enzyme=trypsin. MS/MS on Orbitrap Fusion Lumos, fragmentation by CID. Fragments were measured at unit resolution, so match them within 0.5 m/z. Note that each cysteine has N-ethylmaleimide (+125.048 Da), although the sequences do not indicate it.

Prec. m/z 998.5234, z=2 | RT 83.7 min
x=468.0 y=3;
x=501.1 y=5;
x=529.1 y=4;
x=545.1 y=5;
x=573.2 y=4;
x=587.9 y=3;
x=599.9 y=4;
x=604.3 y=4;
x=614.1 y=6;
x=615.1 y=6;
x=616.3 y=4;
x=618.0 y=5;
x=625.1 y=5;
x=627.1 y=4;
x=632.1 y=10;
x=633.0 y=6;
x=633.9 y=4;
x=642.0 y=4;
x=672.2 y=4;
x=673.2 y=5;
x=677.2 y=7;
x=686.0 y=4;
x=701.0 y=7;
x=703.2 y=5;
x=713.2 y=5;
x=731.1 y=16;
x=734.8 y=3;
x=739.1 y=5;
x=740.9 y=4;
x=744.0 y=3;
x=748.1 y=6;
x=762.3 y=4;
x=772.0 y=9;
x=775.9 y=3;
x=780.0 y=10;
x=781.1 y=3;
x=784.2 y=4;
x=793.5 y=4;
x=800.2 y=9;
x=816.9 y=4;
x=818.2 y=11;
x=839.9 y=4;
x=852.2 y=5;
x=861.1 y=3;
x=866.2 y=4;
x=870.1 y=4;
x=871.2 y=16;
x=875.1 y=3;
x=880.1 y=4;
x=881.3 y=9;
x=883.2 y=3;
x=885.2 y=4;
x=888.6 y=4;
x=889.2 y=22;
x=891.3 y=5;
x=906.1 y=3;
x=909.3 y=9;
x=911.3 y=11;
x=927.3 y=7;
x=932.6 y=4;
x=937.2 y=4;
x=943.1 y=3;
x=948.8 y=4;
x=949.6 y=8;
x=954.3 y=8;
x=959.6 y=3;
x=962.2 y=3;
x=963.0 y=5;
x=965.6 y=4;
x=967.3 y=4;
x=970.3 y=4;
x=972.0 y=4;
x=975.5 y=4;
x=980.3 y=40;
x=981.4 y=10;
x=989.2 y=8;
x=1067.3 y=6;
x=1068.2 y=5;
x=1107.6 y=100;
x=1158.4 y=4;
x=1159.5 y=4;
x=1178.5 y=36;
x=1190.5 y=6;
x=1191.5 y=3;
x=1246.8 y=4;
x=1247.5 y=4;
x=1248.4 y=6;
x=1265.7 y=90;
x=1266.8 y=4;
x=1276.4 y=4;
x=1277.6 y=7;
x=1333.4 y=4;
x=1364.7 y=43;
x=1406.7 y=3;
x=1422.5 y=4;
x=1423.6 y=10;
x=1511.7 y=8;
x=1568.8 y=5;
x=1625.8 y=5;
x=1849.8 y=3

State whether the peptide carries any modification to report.
Modifications to report: none.

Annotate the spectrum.
677.2 (y7) | 911.3 (y9) | 1107.6 (y11) | 1178.5 (y12) | 1265.7 (y13) | 1364.7 (y14) | 1511.7 (y15) | 1568.8 (y16) | 1625.8 (y17) | 632.1 (b7) | 731.1 (b8) | 818.2 (b9) | 889.2 (b10) | 1406.7 (b15) | 1849.8 (b20) | 573.2 (y6-NH3) | 1247.5 (y13-H2O) | 614.1 (b7-H2O) | 713.2 (b8-H2O) | 800.2 (b9-H2O) | 871.2 (b10-H2O) | 604.3 (a7) | 703.2 (a8) | 1266.8 (y13 M+1)

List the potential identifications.
IADAGGFVSAPVYASVSGTVK, confident, 99%